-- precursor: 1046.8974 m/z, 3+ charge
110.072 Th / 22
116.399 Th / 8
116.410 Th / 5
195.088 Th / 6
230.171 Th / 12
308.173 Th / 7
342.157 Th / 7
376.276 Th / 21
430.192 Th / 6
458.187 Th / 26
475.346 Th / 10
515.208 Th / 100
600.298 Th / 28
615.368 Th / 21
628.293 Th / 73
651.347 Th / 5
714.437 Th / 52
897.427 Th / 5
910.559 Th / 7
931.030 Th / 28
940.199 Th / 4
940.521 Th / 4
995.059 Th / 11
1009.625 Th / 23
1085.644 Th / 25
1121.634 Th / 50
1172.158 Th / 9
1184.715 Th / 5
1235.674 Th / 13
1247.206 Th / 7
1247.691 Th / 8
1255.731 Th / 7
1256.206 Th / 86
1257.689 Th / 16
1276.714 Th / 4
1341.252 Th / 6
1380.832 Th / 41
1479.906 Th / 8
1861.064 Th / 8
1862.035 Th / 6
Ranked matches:
- [Acetyl]-MFHGIPATPGVGAPGNK[TMT6plex]PELYEEVK[TMT6plex] (90%)
Modifications: acetylation on the N-terminus, a TMT 6/10/11-plex tag on K17 and a TMT 6/10/11-plex tag on K25 | Mass error: +2.5 ppm | Backbone bonds with an ion: 10 of 24 | Neutral mass: 3137.670 Da
Matched peaks: 515.21 is b_4, 1256.21 is y_20^2, 628.29 is b_5, 1121.63 is y_17^2, 600.30 is a_5, 931.03 is y_12^2, 458.19 is b_3, 110.07 is immonium H, 376.28 is y_1, 1235.67 is y_8, 230.17 is intact tag, 995.06 is y_14^2, 475.35 is y_2, 1172.16 is y_18^2, 1247.69 is y_20-NH3^2, 1861.06 is y_12, 1247.21 is y_20-H2O^2, 308.17 is int(HGI), 342.16 is int(FHG), 430.19 is a_3, 195.09 is int(HG), 1341.25 is y_22^2, 897.43 is b_8
Further peaks fit a co-eluting peptide: [TMT6plex]-GTAGVVPVVPGEVEVVK[TMT6plex] [z=2] - 615.37 is b_5, 714.44 is b_6, 910.56 is b_8, 1009.63 is b_9, 1085.64 is y_8, 1184.72 is y_9, 1380.83 is y_11, 1479.91 is y_12

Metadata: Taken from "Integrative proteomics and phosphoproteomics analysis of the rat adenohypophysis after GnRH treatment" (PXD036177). The analysed material came from Rattus norvegicus. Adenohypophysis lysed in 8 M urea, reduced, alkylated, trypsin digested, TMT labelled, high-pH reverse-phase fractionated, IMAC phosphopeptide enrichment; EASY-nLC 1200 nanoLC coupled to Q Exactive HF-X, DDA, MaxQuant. Recorded for this sample: material: adenohypophysis; multiplexed conditions: negative control and GnRH (gonadorelin) treated. The protein sample was treated with trypsin for digestion. The peptide ions were fragmented by HCD.